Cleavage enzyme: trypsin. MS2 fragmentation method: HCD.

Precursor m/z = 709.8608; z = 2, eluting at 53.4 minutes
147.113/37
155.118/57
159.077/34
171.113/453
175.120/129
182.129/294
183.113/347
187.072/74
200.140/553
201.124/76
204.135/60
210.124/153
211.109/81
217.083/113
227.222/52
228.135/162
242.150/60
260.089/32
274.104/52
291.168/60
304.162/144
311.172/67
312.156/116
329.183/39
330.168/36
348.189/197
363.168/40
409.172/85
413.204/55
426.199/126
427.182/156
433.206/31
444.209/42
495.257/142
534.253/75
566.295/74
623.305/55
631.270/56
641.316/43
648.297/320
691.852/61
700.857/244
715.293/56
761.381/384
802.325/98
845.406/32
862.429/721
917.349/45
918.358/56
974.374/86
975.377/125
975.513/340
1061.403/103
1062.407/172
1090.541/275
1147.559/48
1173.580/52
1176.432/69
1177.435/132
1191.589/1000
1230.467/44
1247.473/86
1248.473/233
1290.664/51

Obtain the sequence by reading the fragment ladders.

The precursor at m/z 709.8608, charge 2+, has a neutral mass of 1417.707 Da.

y ions read from the C-terminal end; the starting point is water plus a proton (19.018):
y1 175.120: +156.102 = R
y2 304.162: +129.042 = E
y3 433.206: +129.044 = E
y4 534.253: +101.047 = T
y5 648.297: +114.044 = N
y6 761.381: +113.084 = L/I
y7 862.429: +101.048 = T
y8 975.513: +113.084 = L/I
y9 1090.541: +115.028 = D
y10 1191.589: +101.048 = T
y11 1290.664: +99.075 = V
Last y ion to MH+: 128.05 = Q

The b series is read from the N-terminus and starts from a proton (1.007):
b2 228.135: +227.128 = tentatively A + R, or L/I + N, or Q + V, order unknown
b3 329.183: +101.048 = T
b4 444.209: +115.026 = D

QVTDLTINTEER matches; calculated mass 1417.705 Da. These steps cannot tell L from I.

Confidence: very strong, 99%
Matched peaks:
175.120	y1
304.162	y2
433.206	y3
534.253	y4
648.297	y5
761.381	y6
862.429	y7
975.513	y8
1090.541	y9
1191.589	y10
1290.664	y11
228.135	b2
329.183	b3
444.209	b4
631.270	y5-NH3
845.406	y7-NH3
1173.580	y10-H2O
210.124	b2-H2O
211.109	b2-NH3
311.172	b3-H2O
312.156	b3-NH3
426.199	b4-H2O
427.182	b4-NH3
641.316	b6-NH3
200.140	a2
700.857	precursor-H2O²⁺
183.113	int VT-H2O
201.124	int VT
217.083	int TD
330.168	int TDL